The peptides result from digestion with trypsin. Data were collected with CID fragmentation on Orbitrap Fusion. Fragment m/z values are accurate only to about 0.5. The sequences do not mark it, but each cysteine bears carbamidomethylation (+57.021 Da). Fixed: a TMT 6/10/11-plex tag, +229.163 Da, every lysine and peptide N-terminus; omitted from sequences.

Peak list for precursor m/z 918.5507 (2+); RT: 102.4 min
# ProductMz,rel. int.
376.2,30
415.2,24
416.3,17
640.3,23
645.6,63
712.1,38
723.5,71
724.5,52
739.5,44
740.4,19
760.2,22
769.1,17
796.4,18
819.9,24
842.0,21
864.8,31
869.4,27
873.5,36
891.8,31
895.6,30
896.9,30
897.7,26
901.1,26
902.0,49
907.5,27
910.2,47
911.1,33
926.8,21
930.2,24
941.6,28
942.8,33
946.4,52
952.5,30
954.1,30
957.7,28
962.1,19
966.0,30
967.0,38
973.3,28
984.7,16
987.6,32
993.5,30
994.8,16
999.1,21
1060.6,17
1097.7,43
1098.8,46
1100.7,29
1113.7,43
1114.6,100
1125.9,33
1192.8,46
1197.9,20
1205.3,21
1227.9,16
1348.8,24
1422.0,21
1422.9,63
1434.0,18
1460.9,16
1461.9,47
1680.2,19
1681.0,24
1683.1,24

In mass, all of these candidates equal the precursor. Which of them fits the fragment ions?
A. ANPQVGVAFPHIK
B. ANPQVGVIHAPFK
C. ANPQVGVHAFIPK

Candidate A.

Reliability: 0.99
Interpreted peaks: y1 (376.2), b4 (640.3), y4 (723.5), b5 (739.5), b5 13C (740.4), b6 (796.4), b7 (895.6), y6 (941.6), y8 (1097.7), b9 (1113.7), b10-H2O (1192.8), y11 (1422.0), b12 (1460.9)